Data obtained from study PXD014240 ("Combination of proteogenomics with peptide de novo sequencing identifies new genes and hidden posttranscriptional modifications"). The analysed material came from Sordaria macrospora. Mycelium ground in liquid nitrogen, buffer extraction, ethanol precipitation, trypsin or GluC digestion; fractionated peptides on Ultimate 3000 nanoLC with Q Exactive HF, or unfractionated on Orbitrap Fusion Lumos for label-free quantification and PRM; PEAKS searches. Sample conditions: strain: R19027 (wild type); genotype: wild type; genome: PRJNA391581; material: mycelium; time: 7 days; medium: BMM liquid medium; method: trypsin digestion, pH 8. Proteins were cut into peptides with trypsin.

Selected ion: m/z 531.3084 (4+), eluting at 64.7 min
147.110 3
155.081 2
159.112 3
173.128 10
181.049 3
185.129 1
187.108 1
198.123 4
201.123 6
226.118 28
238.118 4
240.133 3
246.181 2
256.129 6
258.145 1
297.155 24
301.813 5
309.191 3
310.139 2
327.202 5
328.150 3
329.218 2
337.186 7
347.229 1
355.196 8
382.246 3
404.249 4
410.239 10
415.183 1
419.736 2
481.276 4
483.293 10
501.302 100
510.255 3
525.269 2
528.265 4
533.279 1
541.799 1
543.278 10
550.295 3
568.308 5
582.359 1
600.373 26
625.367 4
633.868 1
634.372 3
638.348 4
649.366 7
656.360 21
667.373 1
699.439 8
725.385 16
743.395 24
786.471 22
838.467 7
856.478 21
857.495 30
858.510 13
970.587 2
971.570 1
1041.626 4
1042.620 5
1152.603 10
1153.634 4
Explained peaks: 501.302 y5+, 857.495 y9+, 226.118 int. PQ, 600.373 y6+, 297.155 int. PQA, 743.395 b7+, 786.471 y8+, 656.360 b6+, 856.478 b8+, 725.385 b7-H2O+, 173.128 a2+, 483.293 y5-H2O+, 410.239 int. IPQA, 355.196 int. VPGT, 699.439 y7+, 838.467 b8-H2O+, 256.129 int. PGT, 201.123 b2+, 327.202 int. KPT, 568.308 b11-NH3++, 481.276 y19++++, 404.249 y4+, 1041.626 y11+, 238.118 int. PGT-H2O, 528.265 int. PTESI, 198.123 int. PQ-CO, 625.367 y13-NH3++, 638.348 b6-H2O+, 328.150 int. PTE, 240.133 int. ASV-H2O, 159.112 int. SV-CO, 309.191 int. KPT-H2O, 147.110 y1+, 155.081 int. PG, 246.181 y2+, 970.587 y10+, 310.139 int. PTE-H2O, 419.736 b8-H2O++, 329.218 b3+, 347.229 y3+, 187.108 int. SV, 185.129 int. AI, 582.359 y6-H2O+, 633.868 y13++, 258.145 int. ASV, 415.183 int. PTES
ID: TVKPTESIPQAIASVVPGTVK, 99%
Calculated mass: 2121.2045 Da; Precursor error: -0.0 ppm; Matched intensity: 84%; Backbone bonds with an ion: 16 of 20; Organism: Sordaria macrospora; Order not fixed by the main ion series: T1-V2, P4-E6, P9-Q10